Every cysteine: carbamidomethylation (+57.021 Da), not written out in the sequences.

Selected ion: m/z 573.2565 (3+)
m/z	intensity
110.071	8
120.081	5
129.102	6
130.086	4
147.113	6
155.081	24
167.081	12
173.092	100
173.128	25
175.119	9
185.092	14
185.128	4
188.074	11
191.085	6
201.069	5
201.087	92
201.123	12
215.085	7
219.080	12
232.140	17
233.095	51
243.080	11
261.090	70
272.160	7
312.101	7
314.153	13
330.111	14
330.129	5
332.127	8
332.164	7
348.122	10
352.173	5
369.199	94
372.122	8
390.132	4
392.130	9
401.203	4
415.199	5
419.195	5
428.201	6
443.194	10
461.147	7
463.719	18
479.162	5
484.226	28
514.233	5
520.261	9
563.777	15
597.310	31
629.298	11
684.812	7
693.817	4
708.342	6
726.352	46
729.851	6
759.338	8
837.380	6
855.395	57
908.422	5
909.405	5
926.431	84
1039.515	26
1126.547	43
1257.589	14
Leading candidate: AEMEMSLAEELN[+0.9840]HGR, probability 99%
Modified residues: deamidation on N12 | Calculated monoisotopic mass: 1716.7447 Da | Error: +1.7 ppm | Intensity explained: 89% | Bond coverage: 13 of 14 | Taxon: Homo sapiens | Measured neutral mass: 1716.748 Da
Peak assignments:
175.119,y1 +R
232.140,y2 +G
369.199,y3 +H
484.226,y4 +N[+0.9840]
597.310,y5 +L
726.352,y6 +E
855.395,y7 +E
428.201,y7^2
926.431,y8 +A
463.719,y8^2
1039.515,y9 +L
520.261,y9^2
1126.547,y10 +S
563.777,y10^2
1257.589,y11 +M
629.298,y11^2
693.817,y12^2 +E
759.338,y13^2 +M
201.087,b2 +AE
332.127,b3 +M
352.173,y3-NH3
708.342,y6-H2O
837.380,y7-H2O
419.195,y7-H2O^2
908.422,y8-H2O
909.405,y8-NH3
684.812,y12-H2O^2
173.092,a2
173.128,int SL-CO
185.128,int LA
191.085,int MS-CO
201.069,int MS-H2O
201.123,int SL
219.080,int MS
233.095,int EM-CO
243.080,int EM-H2O
261.090,int EM
272.160,int SLA
314.153,int MSL-H2O
330.111,int EMS-H2O
330.129,int AEE
332.164,int MSL
348.122,int EMS
372.122,int EME-H2O
390.132,int EME
392.130,int MEM
401.203,int SLAE
479.162,int MEMS
110.071,imm. H

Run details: Sample: Homo sapiens. Experimental condition: clinical group: histologically normal; time: adult; material: testis; extract: basic reversed-phase peptide fractionation; method: basic reversed-phase fractionation, LTQ Orbitrap Elite; fraction: 20. The digesting enzyme was trypsin. How were the ions fragmented? By HCD.